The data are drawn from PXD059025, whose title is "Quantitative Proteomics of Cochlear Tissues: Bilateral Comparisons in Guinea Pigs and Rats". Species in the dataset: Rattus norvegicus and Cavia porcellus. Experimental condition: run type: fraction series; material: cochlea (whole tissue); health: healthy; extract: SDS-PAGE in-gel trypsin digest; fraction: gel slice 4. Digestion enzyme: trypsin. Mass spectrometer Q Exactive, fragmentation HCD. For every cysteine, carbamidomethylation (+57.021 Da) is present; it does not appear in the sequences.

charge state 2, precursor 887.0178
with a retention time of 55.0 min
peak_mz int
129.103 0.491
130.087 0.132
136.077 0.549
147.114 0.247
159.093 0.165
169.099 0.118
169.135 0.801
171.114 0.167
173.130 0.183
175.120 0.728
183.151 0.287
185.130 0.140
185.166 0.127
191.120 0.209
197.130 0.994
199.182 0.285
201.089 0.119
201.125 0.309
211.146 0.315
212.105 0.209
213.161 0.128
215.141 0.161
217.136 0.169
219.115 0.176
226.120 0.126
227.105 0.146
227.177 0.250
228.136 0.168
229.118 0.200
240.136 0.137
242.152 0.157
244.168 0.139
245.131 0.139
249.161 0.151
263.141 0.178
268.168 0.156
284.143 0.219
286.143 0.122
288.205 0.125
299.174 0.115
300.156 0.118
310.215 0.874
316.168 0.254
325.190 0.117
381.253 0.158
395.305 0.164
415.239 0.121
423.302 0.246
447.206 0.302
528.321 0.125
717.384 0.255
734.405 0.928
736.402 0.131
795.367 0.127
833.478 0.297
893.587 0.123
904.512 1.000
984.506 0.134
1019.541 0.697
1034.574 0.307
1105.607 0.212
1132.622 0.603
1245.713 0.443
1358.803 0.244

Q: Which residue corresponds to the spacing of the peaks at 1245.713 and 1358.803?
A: Between the peaks lies a gap of 113.090, matching leucine or isoleucine (L/I), for which the residue mass is 113.084.

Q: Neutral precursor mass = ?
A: It comes to 1772.021 Da, via (m/z − 1.00728) × 2.

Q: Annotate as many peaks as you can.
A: {"175.120": "y1 +R", "288.205": "y2 +L", "734.405": "y5 +PWY", "833.478": "y6 +V", "904.512": "y7 +A", "1019.541": "y8 +D", "1132.622": "y9 +L", "1245.713": "y10 +L", "1358.803": "y11 +L", "219.115": "b2 +AF", "316.168": "b3 +P", "415.239": "b4 +V", "528.321": "b5 +L", "717.384": "y5-NH3", "191.120": "a2", "268.168": "int AVP", "286.143": "int DAV", "300.156": "int LDA", "310.215": "int PVL", "423.302": "int PVLL", "447.206": "int PWY", "136.077": "immonium Y", "159.093": "immonium W"}

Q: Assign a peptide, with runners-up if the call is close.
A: AFPVLLLDAVPWYLR
Posterior probability: 0.99